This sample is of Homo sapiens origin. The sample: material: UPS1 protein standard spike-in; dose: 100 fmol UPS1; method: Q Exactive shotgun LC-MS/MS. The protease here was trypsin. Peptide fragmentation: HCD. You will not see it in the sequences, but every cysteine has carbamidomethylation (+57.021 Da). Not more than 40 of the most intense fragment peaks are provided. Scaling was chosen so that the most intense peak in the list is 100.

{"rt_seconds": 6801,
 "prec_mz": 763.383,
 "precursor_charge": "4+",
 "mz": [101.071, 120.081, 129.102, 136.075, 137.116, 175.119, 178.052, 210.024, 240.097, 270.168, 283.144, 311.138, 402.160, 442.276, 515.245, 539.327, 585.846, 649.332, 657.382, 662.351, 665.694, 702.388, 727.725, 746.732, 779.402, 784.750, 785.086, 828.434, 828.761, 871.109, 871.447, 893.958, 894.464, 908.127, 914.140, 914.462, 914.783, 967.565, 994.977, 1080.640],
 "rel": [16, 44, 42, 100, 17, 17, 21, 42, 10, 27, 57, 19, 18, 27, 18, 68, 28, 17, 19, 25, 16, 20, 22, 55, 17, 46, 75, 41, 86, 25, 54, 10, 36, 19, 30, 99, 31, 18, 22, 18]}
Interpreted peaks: Q immonium 101.071 | F immonium 120.081 | Y immonium 136.075 | y1 175.119 | a2 283.144 | b2 311.138 | y11²⁺ 585.846 | y23³⁺ 784.750 | y23³⁺ iso1 785.086 | y24³⁺ 828.434 | y25³⁺ 871.109 | y25³⁺ iso1 871.447 | y26³⁺ 914.140
ID: FYEQMN(deam)GPVAGASRQENGASVILRDIAR - very low; alternatively FYEQMNGPVAGASRQEN(deam)GASVILRDIAR - very low
Precursor neutral mass: 3049.503 Da